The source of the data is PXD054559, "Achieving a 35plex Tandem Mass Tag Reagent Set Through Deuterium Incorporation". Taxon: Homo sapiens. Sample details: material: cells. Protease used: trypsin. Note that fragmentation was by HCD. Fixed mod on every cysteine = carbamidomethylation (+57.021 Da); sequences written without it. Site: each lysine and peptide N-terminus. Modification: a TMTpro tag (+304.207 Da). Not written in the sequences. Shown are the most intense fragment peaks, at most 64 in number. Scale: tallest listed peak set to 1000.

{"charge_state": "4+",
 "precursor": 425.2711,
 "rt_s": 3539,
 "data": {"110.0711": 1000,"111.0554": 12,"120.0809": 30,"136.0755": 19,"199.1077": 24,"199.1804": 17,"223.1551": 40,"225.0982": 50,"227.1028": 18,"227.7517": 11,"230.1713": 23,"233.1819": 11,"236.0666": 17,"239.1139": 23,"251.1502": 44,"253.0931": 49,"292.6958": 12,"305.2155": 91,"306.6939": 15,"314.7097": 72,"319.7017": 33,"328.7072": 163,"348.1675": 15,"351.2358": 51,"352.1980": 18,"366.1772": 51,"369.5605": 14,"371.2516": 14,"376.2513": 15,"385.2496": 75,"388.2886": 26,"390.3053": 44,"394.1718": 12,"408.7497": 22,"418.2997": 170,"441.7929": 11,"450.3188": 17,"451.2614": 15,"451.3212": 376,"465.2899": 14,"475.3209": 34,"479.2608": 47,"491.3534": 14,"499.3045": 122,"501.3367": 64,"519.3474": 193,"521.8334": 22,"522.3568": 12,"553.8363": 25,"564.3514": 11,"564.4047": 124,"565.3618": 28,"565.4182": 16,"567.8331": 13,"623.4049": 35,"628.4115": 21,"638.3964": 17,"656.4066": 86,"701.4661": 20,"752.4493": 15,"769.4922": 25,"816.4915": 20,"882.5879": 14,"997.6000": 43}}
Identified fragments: 451.32 y1 +K, 564.40 y2 +L, 701.47 y3 +H, 351.24 y3++, 816.49 y4 +D, 408.75 y4++, 465.29 y5++ +I, 521.83 y6++ +L, 418.30 b1 +L, 519.35 b2 +T, 656.41 b3 +H, 328.71 b3++, 769.49 b4 +L, 385.25 b4++, 441.79 b5++ +I, 997.60 b6 +D, 499.30 b6++, 567.83 b7++ +H, 501.34 b2-H2O, 638.40 b3-H2O, 319.70 b3-H2O++, 390.31 a1, 491.35 a2, 628.41 a3, 223.16 HL-CO internal, 225.10 DH-CO internal, 239.11 TH internal, 251.15 HL internal, 253.09 DH internal, 352.20 THL internal, 366.18 IDH internal, 479.26 HLID internal, 110.07 imm H, 305.22 tag ion
Call: LTHLIDHLK [99%]
Modified residues: only the fixed ones; Monoisotopic mass: 1697.0485 Da; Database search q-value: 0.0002; Protein: Pericentriolar material 1 protein (PCM1, Q15154); Position in protein: 239-247; Precursor neutral mass: 1697.055 Da; Order not fixed by the main ion series: none